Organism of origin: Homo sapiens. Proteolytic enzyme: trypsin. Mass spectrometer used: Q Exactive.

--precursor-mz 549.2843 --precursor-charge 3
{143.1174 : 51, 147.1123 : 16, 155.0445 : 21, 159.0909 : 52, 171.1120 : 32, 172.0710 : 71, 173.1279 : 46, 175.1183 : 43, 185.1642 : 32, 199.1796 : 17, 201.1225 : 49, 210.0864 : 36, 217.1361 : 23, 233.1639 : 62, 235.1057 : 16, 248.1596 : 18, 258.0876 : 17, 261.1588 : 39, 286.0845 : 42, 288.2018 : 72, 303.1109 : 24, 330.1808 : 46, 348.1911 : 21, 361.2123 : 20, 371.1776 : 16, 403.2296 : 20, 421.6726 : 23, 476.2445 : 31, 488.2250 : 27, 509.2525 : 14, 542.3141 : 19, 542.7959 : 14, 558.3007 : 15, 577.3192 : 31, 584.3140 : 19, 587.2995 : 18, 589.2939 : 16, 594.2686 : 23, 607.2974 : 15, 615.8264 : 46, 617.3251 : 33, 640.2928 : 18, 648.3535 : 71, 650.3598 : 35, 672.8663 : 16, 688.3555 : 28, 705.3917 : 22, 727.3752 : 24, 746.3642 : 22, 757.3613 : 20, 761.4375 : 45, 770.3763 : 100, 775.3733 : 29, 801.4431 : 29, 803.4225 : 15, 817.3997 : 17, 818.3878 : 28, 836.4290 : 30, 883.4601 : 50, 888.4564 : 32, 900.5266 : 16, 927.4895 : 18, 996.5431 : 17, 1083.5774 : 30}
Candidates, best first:
#1 GNMLFSLIGEGHKDK (prob. 99%)
PTMs: none; Formula: C72H116N20O22S; Monoisotopic mass: 1644.8294 Da; Precursor mass error: +1.0 ppm; Explained intensity: 26%; Bond coverage: 9 of 14; Protein: NHL repeat-containing protein 2 (NHLRC2, Q8NBF2); Position in protein: 172-186; Taxon: Homo sapiens; Observed mass: 1644.831 Da
Interpreted peaks:
* 770.38 = y7
* 172.07 = b2
* 883.46 = y8
* 615.83 = y11++
* 330.18 = int LFS-H2O
* 286.08 = b3-NH3
* 1083.58 = y10
* 303.11 = b3
* 348.19 = int LFS
* 155.04 = b2-NH3
* 584.31 = y5
* 996.54 = y9
* 147.11 = y1